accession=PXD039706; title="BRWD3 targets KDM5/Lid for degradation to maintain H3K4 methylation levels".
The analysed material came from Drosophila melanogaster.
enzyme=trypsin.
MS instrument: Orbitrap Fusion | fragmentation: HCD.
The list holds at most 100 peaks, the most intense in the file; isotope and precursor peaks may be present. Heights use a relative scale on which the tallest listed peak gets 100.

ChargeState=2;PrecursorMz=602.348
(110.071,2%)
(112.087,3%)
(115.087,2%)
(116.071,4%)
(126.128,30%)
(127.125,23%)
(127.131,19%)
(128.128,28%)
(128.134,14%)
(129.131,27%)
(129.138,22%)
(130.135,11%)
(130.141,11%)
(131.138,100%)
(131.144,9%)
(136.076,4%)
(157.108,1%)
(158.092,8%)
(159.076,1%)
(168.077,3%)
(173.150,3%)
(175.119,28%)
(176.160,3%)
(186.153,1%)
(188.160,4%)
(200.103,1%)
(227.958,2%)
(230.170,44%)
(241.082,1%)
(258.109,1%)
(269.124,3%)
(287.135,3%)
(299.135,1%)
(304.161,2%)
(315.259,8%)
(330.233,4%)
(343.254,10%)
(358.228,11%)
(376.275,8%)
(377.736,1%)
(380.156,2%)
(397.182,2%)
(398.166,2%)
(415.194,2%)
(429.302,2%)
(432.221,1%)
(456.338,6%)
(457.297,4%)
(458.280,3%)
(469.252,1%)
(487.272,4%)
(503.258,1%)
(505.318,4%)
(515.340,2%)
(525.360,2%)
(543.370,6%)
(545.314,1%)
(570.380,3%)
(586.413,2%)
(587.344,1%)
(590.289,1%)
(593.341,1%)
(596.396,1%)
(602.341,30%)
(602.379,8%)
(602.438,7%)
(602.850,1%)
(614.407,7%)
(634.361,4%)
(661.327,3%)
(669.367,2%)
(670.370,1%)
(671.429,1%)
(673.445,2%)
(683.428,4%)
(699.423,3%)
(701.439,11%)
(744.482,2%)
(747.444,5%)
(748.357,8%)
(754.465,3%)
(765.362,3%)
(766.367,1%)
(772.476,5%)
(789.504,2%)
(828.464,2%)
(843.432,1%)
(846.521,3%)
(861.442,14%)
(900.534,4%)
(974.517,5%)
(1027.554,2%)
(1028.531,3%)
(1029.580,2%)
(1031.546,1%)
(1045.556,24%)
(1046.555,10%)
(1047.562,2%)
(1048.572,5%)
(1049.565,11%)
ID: (+229.16)-LLSASAQER
Match probability: 99%
Modifications: a TMT 6/10/11-plex tag on the N-terminus
Chemical formula: C48[13C]4H91N14[15N]O17
Calculated monoisotopic mass: 1202.6822 Da
Share of listed intensity explained: 68%
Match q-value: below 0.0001
Taxon: Drosophila melanogaster
Order not shown by the fragments: none
Interpreted peaks:
175.119 y1
304.161 y2
432.221 y3
503.258 y4
590.289 y5
661.327 y6
748.357 y7
861.442 y8
343.254 b1
456.338 b2
543.370 b3
614.407 b4
701.439 b5
772.476 b6
900.534 b7
1029.580 b8
157.108 y1-H2O
158.092 y1-NH3
287.135 y2-NH3
415.194 y3-NH3
843.432 y8-H2O
525.360 b3-H2O
596.396 b4-H2O
683.428 b5-H2O
754.465 b6-H2O
315.259 a1
586.413 a4
673.445 a5
744.482 a6
593.341 precursor-H2O^2
112.087 Imm-R-NH3
230.170 intact tag
126.128 reporter ion
127.125 reporter ion
127.131 reporter ion
128.128 reporter ion
128.134 reporter ion
129.131 reporter ion
129.138 reporter ion
130.135 reporter ion
130.141 reporter ion
131.138 reporter ion
131.144 reporter ion